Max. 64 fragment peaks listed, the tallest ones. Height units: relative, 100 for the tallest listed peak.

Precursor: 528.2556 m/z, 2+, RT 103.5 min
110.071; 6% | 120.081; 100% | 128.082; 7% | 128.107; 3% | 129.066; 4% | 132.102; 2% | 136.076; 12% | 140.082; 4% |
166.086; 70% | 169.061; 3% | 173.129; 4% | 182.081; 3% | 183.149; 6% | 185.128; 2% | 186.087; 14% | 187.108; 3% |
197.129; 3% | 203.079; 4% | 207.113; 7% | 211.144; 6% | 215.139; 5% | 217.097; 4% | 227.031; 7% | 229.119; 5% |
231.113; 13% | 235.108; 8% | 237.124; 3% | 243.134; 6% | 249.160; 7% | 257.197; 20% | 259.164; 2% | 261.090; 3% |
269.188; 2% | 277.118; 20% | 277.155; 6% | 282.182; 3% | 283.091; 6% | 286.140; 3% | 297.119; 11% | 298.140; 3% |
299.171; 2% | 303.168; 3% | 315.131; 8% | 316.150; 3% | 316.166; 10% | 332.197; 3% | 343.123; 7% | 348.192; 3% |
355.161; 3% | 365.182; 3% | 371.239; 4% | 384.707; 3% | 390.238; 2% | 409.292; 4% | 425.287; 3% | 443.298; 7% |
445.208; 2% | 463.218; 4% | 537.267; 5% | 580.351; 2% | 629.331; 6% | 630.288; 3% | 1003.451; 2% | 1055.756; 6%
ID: FSVEGQLEF
How sure: probable
Mods: none | Chemical formula: C49H70N10O16 | Calculated mass: 1054.4971 Da | Precursor mass error: -0.5 ppm | Matched intensity: 59% | Backbone bonds with an ion: 3 of 8 | Neutral mass: 1054.497 Da | Order not shown by the fragments: F1-S2, V3-E4, G5-E8
Annotated peaks: immonium F = 120.08; y1 = 166.09; internal GQ = 186.09; internal SV = 187.11; a2 = 207.11; internal LE-CO = 215.14; b2-H2O = 217.10; internal VE = 229.12; b2 = 235.11; internal LE = 243.13; y2-H2O = 277.12; internal VEG = 286.14; internal EGQ-H2O = 297.12; internal SVE-H2O = 298.14; internal GQL = 299.17; internal EGQ = 315.13; internal SVE = 316.15; b3-H2O = 316.17; b4-H2O = 445.21; b4 = 463.22; b6-H2O = 630.29

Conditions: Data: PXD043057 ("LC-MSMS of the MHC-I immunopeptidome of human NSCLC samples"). The sample derives from Homo sapiens. Was there a digestion step? No, the peptides were measured without protease treatment. Acquisition was done on orbitrap.